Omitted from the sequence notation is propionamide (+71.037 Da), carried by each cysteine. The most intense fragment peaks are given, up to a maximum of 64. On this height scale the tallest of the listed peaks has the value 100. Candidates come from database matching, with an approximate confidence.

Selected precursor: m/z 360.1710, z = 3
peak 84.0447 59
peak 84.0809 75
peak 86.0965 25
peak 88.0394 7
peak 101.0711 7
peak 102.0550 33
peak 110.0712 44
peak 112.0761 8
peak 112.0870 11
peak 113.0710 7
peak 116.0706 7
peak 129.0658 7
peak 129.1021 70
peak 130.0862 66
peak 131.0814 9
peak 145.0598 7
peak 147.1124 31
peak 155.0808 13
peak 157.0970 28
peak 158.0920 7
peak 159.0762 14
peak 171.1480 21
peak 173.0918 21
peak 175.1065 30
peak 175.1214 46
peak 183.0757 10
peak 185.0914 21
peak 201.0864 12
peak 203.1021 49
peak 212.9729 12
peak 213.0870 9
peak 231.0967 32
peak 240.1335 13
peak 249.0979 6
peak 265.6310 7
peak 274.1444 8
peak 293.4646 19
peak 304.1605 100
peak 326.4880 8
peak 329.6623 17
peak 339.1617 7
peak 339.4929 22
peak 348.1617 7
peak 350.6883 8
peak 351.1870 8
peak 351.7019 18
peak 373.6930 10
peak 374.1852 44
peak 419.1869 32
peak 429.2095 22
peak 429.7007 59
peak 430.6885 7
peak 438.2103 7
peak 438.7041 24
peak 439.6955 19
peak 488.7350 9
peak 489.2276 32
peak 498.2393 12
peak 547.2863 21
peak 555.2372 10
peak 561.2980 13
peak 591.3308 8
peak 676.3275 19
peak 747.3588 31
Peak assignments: 175.12 [y1], 304.16 [y2], 419.19 [y3], 547.29 [y4], 274.14 [y4++], 676.33 [y5], 747.36 [y6], 374.19 [y6++], 438.70 [y7++], 489.23 [y8++], 326.49 [y8+++], 203.10 [b2], 158.09 [y1-NH3], 265.63 [y4-NH3++], 329.66 [y5-H2O++], 429.70 [y7-H2O++], 185.09 [b2-H2O], 175.11 [a2], 84.04 [immonium E-H2O], 84.08 [immonium K-NH3], 102.06 [immonium E], 112.09 [immonium R-NH3]
Interpretation: TTEAEKN[Deamidated]ER
Probability: 0.99
Precursor error: -2.5 ppm | Residues the ladder does not order: none

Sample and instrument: This one is from Bos taurus. The study asks why Holstein dairy cows with high milk urea concentrations have lower renal clearance of urea, uric acid and creatinine. It compares renal clearance and the kidney cortex and medulla proteome of 9 high-milk-urea cows with 9 low-milk-urea cows kept on the same diet. Experimental condition: strain: German Holstein; material: kidney cortex and medulla; medium: total mixed ration, 15% crude protein. The protease here was trypsin. Mass spectrometer: Q Exactive HF.